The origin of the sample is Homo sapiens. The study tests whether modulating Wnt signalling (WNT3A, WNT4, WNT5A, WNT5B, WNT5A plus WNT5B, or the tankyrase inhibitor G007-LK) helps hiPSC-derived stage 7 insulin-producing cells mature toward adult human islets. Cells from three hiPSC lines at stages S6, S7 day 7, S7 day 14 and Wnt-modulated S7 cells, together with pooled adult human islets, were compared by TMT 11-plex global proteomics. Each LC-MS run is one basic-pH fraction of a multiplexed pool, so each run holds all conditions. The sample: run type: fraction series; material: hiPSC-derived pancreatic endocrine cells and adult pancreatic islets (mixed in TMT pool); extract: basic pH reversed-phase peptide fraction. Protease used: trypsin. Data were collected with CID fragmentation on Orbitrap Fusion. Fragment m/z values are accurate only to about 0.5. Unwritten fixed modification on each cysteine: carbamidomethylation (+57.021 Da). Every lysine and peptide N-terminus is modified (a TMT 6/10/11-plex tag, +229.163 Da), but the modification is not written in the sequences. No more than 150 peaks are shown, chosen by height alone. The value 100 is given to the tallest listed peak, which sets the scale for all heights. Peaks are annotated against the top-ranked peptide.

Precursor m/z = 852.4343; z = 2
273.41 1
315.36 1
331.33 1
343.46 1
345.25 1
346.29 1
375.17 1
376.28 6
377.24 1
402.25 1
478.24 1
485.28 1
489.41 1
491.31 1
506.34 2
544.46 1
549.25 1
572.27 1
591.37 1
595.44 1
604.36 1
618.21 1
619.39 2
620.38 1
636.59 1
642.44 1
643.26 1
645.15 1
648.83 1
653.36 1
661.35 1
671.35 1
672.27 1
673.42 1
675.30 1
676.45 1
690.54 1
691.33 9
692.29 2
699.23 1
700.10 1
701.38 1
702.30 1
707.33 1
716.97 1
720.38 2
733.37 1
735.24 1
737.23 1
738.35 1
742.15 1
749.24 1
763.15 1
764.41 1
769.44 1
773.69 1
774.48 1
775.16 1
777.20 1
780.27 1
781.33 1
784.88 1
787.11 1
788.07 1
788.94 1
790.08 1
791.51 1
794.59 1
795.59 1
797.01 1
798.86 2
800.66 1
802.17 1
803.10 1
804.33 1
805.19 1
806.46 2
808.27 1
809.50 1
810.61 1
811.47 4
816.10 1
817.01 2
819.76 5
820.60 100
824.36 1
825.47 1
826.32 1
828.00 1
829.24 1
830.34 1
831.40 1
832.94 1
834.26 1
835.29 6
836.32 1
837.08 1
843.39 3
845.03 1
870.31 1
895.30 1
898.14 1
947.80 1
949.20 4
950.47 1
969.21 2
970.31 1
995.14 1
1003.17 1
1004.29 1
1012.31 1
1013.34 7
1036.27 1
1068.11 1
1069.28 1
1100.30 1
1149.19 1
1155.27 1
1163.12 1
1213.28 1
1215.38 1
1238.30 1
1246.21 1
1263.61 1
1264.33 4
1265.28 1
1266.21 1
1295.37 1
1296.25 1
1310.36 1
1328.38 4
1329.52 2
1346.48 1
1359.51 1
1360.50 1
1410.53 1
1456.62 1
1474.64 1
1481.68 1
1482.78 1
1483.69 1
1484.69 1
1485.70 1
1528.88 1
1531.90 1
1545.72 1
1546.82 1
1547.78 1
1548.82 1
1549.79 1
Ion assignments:
y1 +K: 376.28
y4 +SLD: 691.33
y5 +D: 806.46
y6 +Y: 969.21
b7: 1013.34
b10 +SLD: 1328.38
prec-18^2: 843.39
y1 13C: 377.24
y4 13C: 692.29
y6 13C: 970.31
b10 13C: 1329.52
ID: DGM(+15.99)SVYDSLDK - almost certain
Formula: C67[13C]8H120N14[15N]2O26S
Monoisotopic mass: 1702.8489 Da
Mass error: +3.0 ppm
Cleavages seen: 4 of 10
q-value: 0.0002
Source protein: Serine/threonine-protein kinase A-Raf (ARAF, P10398)
Position in protein: 37-47
Observed mass: 1702.854 Da